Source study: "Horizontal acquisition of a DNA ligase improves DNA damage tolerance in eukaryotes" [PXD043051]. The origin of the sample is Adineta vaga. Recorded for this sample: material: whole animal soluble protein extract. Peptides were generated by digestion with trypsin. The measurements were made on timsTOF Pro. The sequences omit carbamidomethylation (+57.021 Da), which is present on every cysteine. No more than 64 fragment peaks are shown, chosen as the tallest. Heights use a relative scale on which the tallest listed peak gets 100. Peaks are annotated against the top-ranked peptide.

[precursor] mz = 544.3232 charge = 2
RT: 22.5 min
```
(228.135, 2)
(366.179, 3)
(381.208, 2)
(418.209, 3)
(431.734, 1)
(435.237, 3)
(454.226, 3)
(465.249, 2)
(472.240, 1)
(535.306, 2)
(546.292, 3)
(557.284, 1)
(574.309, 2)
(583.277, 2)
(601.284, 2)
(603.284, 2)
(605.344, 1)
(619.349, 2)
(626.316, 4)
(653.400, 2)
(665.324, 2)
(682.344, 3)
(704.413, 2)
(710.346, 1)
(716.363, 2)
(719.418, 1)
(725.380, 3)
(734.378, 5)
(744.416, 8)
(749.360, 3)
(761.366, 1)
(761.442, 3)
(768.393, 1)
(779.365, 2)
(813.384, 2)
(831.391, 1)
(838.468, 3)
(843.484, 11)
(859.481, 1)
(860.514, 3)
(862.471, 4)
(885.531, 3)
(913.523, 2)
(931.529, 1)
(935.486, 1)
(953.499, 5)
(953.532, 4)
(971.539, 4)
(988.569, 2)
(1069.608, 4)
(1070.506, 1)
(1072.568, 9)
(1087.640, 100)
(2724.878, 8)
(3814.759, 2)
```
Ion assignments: {"435.237": "y3", "704.413": "y5", "761.442": "y6", "860.514": "y7", "988.569": "y8", "228.135": "b2", "653.400": "b6", "913.523": "b8", "418.209": "y3-NH3", "574.309": "y4-NH3", "744.416": "y6-NH3", "843.484": "y7-NH3", "971.539": "y8-NH3", "885.531": "a8", "1087.640": "p"}
Assignment: VQVGLRPYR
How sure: near certain
Order taken from the database: L5-R6, P7-Y8